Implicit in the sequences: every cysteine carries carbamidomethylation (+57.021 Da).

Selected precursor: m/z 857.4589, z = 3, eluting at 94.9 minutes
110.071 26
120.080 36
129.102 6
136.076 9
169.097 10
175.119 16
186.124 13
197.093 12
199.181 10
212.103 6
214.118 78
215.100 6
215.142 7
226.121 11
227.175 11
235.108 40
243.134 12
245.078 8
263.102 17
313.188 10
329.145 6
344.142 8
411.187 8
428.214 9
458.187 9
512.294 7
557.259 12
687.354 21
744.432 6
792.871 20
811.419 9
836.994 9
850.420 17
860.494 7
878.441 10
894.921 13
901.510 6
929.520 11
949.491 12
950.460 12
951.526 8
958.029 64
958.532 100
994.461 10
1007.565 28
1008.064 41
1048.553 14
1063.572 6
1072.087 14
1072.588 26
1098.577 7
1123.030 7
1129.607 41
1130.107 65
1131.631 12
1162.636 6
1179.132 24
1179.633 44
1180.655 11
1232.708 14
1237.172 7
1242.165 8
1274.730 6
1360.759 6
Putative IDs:
* VNVDEVGGEALGRLLVVYPWTQR (99%)
PTMs: none | Theoretical neutral mass: 2569.3653 Da | Precursor error: -4.0 ppm | Explained intensity: 64% | Bonds covered: 13 of 22 | Organism: Homo sapiens | Precursor neutral mass: 2569.355 Da
Labelled peaks: imm Y 136.08, y1 175.12, a2 186.12, b2-NH3 197.09, b2 214.12, b3 313.19, internal NVD 329.15, b4-NH3 411.19, b4 428.21, internal NVDE 458.19, b5 557.26, y5 687.35, y12++ 744.43, y6 850.42, y16++ 929.52, y7 949.49, y17++ 958.03, y17++ 13C 958.53, y18++ 1007.57, y18++ 13C 1008.06, y8 1048.55, y19-NH3++ 1063.57, y19++ 1072.09, y19++ 13C 1072.59, y20++ 1129.61, y20++ 13C 1130.11, y21++ 1179.13, y21++ 13C 1179.63, y10 1274.73

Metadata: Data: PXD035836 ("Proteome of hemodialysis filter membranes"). This sample is of Homo sapiens origin. Peptides were generated by digestion with trypsin. Precursors were fragmented using HCD.